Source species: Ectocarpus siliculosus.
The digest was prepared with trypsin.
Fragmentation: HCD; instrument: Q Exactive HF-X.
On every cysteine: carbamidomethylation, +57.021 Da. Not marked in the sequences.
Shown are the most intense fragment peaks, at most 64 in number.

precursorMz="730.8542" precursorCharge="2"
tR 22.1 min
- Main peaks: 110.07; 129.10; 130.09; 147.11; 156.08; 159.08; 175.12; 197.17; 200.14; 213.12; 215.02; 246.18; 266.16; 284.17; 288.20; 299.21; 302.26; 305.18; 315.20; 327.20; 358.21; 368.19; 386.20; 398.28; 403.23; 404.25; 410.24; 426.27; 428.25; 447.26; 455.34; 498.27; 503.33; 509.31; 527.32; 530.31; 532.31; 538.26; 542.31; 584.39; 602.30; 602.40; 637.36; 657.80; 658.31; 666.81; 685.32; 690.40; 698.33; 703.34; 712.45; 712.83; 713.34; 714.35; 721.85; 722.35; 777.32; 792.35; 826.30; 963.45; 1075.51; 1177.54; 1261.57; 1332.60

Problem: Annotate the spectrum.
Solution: 147.11 -> y1 +K, 284.17 -> y2 +H, 498.27 -> y4 +VD, 714.35 -> y6 +TD, 1075.51 -> y9 +PTY, 538.26 -> y9(2+), 1261.57 -> y11 +GE, 1332.60 -> y12 +A, 666.81 -> y12(2+), 200.14 -> b2 +KA, 386.20 -> b4 +GE, 963.45 -> b9, 1177.54 -> b11 +VD, 657.80 -> b12(2+) +H, 129.10 -> y1-H2O, 130.09 -> y1-NH3, 266.16 -> y2-H2O, 658.31 -> y12-NH3(2+), 368.19 -> b4-H2O, 358.21 -> a4, 721.85 -> precursor-H2O(2+), 722.35 -> precursor-NH3(2+), 110.07 -> immonium H

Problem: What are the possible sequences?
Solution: {"KAGEPTYTDVDHK": "99%"}

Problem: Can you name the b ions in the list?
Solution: b2, b4, b9, b11 and b12.

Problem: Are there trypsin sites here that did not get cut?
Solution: Uncut after K1; total 1.

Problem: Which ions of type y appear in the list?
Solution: y1, y2, y4, y6, y9, y11 and y12.